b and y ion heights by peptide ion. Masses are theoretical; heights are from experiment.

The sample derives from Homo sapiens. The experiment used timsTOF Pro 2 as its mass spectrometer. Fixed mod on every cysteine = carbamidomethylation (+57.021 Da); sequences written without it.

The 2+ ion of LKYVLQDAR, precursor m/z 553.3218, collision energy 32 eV
246.156 | 53 = y2
361.183 | 12 = y3
405.250 | 46 = b3
489.242 | 63 = y4
602.326 | 57 = y5
701.394 | 75 = y6
864.457 | 100 = y7
992.552 | 14 = y8

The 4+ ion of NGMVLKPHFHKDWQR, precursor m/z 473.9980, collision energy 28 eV
303.178 | 42 = y2
322.183 | 33 = b6 2+
439.239 | 11 = b8 2+
489.257 | 50 = y3
515.265 | 37 = b5
577.286 | 100 = y8 2+
604.284 | 37 = y4
625.812 | 52 = y9 2+
732.379 | 28 = y5
861.456 | 8 = y13 2+
869.438 | 47 = y6
1016.506 | 48 = y7
1153.565 | 8 = y8
1250.618 | 27 = y9

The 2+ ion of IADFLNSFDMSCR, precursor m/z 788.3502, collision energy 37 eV
185.128 | 6 = b2
300.155 | 100 = b3
335.150 | 27 = y2
422.182 | 52 = y3
447.224 | 87 = b4
553.222 | 26 = y4
560.308 | 54 = b5
668.249 | 86 = y5
674.351 | 7 = b6
761.383 | 24 = b7
815.317 | 24 = y6
902.349 | 48 = y7
908.451 | 20 = b8
1016.392 | 98 = y8
1129.476 | 52 = y9
1276.545 | 38 = y10
1391.572 | 34 = y11
1462.609 | 16 = y12

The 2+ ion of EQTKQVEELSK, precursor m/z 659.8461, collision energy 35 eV
234.145 | 43 = y2
476.271 | 100 = y4
487.251 | 57 = b4
605.314 | 15 = y5
615.310 | 66 = b5
704.383 | 83 = y6
832.441 | 34 = y7
960.536 | 15 = y8
1061.584 | 54 = y9
1085.547 | 15 = b9

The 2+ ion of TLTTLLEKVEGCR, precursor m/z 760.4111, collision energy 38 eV
215.139 | 45 = b2
316.187 | 37 = b3
392.171 | 58 = y3
417.234 | 100 = b4
521.214 | 51 = y4
530.318 | 78 = b5
620.282 | 32 = y5
643.403 | 71 = b6
748.377 | 14 = y6
877.420 | 16 = y7
990.504 | 69 = y8
1103.588 | 14 = y9
1185.672 | 34 = b11
1204.635 | 32 = y10
1305.683 | 15 = y11
1345.703 | 14 = b12

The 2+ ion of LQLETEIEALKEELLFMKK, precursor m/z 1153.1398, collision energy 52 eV
275.208 | 100 = y2
779.485 | 66 = y6
956.494 | 76 = b8
1037.570 | 71 = y8
1140.615 | 71 = b10
1165.665 | 26 = y9
1278.749 | 61 = y10
1349.786 | 66 = y11
1397.752 | 26 = b12
1591.913 | 26 = y13

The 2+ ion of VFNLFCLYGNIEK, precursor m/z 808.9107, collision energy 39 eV
247.144 | 58 = b2
276.155 | 58 = y2
361.187 | 95 = b3
389.239 | 26 = y3
474.271 | 55 = b4
503.282 | 51 = y4
560.304 | 51 = y5
621.340 | 14 = b5
723.367 | 51 = y6
781.370 | 26 = b6
836.451 | 70 = y7
996.482 | 100 = y8
1143.550 | 71 = y9
1256.634 | 55 = y10
1341.666 | 33 = b11
1370.677 | 32 = y11
1517.746 | 45 = y12